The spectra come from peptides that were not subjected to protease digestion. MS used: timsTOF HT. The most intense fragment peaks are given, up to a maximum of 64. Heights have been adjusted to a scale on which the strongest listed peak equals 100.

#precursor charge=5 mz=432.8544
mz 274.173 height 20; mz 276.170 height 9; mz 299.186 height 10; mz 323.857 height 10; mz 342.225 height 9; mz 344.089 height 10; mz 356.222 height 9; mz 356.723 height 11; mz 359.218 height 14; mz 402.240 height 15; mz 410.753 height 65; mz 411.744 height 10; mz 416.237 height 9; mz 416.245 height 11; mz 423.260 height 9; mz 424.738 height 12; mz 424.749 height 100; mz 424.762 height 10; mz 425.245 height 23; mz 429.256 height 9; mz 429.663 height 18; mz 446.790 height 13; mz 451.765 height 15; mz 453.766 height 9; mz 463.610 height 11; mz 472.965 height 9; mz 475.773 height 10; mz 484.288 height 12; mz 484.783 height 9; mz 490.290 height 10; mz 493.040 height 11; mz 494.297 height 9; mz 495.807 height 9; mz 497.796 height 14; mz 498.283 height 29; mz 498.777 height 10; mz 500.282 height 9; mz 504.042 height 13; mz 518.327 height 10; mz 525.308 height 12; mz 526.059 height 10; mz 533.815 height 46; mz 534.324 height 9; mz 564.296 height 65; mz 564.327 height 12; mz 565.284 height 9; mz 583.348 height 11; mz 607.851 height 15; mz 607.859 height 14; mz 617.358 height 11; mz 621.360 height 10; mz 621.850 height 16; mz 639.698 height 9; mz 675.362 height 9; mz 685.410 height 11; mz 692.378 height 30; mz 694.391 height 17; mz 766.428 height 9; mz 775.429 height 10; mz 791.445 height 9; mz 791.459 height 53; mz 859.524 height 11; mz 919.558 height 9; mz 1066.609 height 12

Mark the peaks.
y4+ at 564.30, y5+ at 692.38, y6+ at 791.46, y7+ at 919.56, y8+ at 1066.61, y8++ at 533.82, y9++ at 583.35, b6++ at 356.22, b7++ at 424.75, b8++ at 498.28, b10++ at 621.36, b11++ at 685.41, b12+++ at 490.29, y5-NH3+ at 675.36, y7-NH3++ at 451.77, y8-NH3++ at 525.31, b6-NH3+ at 694.39, b7-NH3++ at 416.24, p-H2O^5 at 429.26, internal FK at 276.17

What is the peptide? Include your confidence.
[Acetyl]-ATRRALHFVFKVKNRFQ
Certainty: 0.99
Alternative assignments: -

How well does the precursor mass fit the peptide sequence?
Calculated m/z 432.8518 implies an error of +5.9 ppm.

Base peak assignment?
The ion at m/z 424.749 is b7++, corresponding to the first 7 residues (ATRRALH), charge 2+.

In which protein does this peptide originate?
Glyoxalase domain-containing protein 4 (Glod4, Q9CPV4), residues 2 to 18.